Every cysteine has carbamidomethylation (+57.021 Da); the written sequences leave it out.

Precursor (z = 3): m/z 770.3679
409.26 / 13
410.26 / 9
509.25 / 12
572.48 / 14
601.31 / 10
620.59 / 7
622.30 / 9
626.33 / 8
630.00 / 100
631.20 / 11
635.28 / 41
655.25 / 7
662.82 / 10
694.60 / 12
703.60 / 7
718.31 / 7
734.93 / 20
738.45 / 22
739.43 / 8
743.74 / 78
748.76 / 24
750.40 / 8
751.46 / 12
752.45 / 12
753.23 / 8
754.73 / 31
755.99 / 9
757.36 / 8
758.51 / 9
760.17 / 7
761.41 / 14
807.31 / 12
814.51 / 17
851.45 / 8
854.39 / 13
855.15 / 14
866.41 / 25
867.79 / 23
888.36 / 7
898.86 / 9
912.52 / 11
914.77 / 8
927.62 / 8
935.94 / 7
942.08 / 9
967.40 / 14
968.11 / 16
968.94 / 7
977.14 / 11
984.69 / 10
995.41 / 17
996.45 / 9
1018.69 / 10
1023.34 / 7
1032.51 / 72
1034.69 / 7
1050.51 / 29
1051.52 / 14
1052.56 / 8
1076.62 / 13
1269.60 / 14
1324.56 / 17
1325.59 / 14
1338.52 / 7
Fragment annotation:
738.45 → y6+
851.45 → y7+
855.15 → y14++
912.52 → y15++
977.14 → y16++
601.31 → b5+
757.36 → b6+
572.48 → b9++
630.00 → b10++
694.60 → b11++
867.79 → b14++
1032.51 → b17++
968.11 → b16++ or y16-H2O++
Potential peptides:
- LSREDRWAEDQ(+0.98)ALYAEEAR, 0.85
Modified residues: deamidation on Q11 | Chemical formula: C98H149N29O36 | Intensity explained: 31% | Backbone bonds with an ion: 11 of 18

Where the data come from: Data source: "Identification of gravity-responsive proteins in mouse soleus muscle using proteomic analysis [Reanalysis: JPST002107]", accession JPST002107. The sample was prepared from Mus musculus. Proteolytic enzyme: trypsin. Note that the data were acquired on LTQ Orbitrap Elite with CID fragmentation. Expect fragment mass errors of up to 0.5 m/z.